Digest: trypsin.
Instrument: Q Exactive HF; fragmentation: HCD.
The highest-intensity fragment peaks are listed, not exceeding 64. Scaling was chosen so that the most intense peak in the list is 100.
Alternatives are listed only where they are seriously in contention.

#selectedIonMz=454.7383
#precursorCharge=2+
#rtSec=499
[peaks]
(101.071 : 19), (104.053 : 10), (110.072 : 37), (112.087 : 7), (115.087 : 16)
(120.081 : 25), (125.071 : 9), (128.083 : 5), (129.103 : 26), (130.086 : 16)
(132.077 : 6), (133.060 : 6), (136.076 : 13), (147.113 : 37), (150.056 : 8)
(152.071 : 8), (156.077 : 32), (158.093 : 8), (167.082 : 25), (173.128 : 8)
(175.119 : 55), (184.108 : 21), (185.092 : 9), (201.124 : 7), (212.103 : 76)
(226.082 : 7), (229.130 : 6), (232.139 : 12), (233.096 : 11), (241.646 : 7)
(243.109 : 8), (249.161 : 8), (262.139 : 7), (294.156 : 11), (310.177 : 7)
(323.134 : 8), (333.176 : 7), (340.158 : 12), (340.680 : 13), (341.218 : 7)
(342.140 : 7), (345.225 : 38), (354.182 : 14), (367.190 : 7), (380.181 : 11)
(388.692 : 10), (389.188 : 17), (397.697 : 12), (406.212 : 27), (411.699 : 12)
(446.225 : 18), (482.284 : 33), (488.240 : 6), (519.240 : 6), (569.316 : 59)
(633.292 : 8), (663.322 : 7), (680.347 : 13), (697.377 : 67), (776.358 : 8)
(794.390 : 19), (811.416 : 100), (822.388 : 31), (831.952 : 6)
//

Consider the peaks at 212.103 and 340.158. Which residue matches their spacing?
With a residue mass of 128.059, glutamine (Q) matches the gap of 128.055.

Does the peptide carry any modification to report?
None to report.

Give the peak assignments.
y1	175.119
y3	345.225
y4	482.284
y4++	241.646
y5	569.316
y6	697.377
y7	811.416
y7++	406.212
b2	212.103
b3	340.158
y1-NH3	158.093
y6-NH3	680.347
y6-NH3++	340.680
y7-NH3	794.390
y7-NH3++	397.697
b3-NH3	323.134
a2	184.108
p-NH3++	446.225
internal NQ	243.109
imm. Q	101.071
imm. H	110.072
imm. R-NH3	112.087

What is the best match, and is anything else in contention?
PNQSHGLR (99%)

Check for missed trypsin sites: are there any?
Count: 0.

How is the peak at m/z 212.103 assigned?
mz=212.103; ion=b2; description=the first 2 residues (PN), charge 1+

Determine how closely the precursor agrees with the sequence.
Compared with the calculated m/z (454.7385), the error amounts to -0.4 ppm.

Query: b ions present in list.
b2 and b3.